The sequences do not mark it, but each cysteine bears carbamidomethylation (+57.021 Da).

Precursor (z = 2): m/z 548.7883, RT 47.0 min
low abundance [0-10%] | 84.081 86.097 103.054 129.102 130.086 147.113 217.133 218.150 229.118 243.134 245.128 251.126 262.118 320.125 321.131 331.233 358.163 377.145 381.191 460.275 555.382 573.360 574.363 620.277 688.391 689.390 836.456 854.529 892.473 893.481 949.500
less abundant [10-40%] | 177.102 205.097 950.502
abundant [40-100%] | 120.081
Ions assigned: 84.081 is Imm-K-NH3, 86.097 is Imm-L/I, 120.081 is Imm-F, 129.102 is y1-H2O, 130.086 is y1-NH3, 147.113 is y1, 177.102 is a2, 205.097 is b2, 218.150 is y2, 229.118 is internal DI, 243.134 is internal IE, 262.118 is b3, 320.125 is internal GFD, 331.233 is y3, 358.163 is internal DIE, 377.145 is internal GGFD, 460.275 is y4, 573.360 is y5, 688.391 is y6, 892.473 is y8, 949.500 is y9
Proposed sequence: FGGFDIEIAK (99%)
Error: +1.8 ppm; Source protein: ABC transporter substrate-binding protein (RAM_12015, A0A9R0NUI9); Species: Amycolatopsis mediterranei; Residues the ladder does not order: none

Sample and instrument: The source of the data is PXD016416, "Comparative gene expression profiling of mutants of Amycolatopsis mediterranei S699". The sample was obtained from Amycolatopsis mediterranei S699. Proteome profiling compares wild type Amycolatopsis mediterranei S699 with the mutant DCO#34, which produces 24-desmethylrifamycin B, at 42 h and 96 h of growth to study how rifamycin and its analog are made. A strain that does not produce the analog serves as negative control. Conditions of this sample: material: cells. Digestion was done with trypsin. What were the spectra measured on? Q Exactive.